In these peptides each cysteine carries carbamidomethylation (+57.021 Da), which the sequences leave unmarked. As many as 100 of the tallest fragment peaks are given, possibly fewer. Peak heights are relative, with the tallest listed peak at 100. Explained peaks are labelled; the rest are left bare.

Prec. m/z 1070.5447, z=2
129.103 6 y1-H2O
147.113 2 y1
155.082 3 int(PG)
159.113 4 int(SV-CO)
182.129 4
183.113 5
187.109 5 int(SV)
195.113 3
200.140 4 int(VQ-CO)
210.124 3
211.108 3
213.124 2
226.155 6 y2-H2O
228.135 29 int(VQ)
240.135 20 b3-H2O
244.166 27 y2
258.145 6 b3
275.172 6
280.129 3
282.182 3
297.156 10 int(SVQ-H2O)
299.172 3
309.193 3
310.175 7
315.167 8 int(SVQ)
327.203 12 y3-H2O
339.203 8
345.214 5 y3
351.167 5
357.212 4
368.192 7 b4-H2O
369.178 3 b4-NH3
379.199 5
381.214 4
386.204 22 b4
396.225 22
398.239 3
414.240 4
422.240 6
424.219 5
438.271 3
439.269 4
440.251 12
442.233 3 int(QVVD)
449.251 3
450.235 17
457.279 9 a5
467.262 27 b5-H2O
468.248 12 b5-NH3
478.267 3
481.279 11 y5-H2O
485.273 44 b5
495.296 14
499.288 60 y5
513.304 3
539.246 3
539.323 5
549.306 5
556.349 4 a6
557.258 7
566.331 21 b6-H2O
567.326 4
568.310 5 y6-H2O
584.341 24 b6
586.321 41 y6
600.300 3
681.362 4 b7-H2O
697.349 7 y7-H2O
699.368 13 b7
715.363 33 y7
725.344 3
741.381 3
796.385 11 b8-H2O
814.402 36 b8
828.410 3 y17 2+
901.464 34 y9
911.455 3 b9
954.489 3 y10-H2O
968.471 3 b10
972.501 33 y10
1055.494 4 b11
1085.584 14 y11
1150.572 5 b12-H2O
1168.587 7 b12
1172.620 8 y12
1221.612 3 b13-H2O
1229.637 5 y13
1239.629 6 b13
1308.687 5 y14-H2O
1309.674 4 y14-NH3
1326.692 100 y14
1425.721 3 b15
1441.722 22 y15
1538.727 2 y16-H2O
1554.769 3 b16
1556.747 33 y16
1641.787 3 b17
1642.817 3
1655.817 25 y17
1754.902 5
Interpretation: ASVQVVDDPGSLASVESPGTPK (99%)
Modifications: none
Calculated monoisotopic mass: 2139.0695 Da
Matched intensity: 81%
From protein: Mitotic interactor and substrate of PLK1 (MISP, Q8IVT2)

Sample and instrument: The sample was obtained from Homo sapiens. MS/MS fragmentation: HCD.